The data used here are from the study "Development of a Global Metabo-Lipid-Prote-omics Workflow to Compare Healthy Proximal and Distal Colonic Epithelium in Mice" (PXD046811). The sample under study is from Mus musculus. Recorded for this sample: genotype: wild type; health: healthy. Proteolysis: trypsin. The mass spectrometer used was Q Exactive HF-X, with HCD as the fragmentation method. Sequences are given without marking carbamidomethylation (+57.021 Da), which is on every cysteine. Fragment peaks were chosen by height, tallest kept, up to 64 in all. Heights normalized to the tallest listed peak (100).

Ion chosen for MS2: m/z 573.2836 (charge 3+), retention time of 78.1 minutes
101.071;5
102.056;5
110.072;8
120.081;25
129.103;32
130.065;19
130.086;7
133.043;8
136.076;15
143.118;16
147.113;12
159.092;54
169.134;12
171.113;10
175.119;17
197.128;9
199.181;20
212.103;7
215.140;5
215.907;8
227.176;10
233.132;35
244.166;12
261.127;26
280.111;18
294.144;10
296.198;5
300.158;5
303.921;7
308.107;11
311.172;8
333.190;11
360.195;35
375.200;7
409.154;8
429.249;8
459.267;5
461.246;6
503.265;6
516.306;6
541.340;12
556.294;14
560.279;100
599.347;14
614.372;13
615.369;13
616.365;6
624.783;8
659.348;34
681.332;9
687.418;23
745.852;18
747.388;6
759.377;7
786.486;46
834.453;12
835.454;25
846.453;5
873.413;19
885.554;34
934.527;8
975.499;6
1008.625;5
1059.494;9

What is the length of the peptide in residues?
Residues: 14.

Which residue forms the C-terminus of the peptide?
Arginine (R)

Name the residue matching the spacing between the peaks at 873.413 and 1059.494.
Gap 186.081: tryptophan (W), residue mass 186.079.

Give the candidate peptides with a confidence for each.
KLEDLCNWVGQAER, probability 0.99

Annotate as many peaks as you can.
101.07 (Imm-Q); 102.06 (Imm-E); 133.04 (Imm-C(cam)); 159.09 (Imm-W); 175.12 (y1); 375.20 (y3); 560.28 (y5); 599.35 (b5); 659.35 (y6); 759.38 (b6); 873.41 (b7); 1059.49 (b8)

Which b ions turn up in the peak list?
b5, b6, b7 and b8.

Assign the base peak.
It is y5 at m/z 560.279: the last 5 residues (GQAER), charge 1+.

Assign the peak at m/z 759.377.
The ion b6 accounts for m/z 759.377: the first 6 residues (KLEDLC), charge 1+.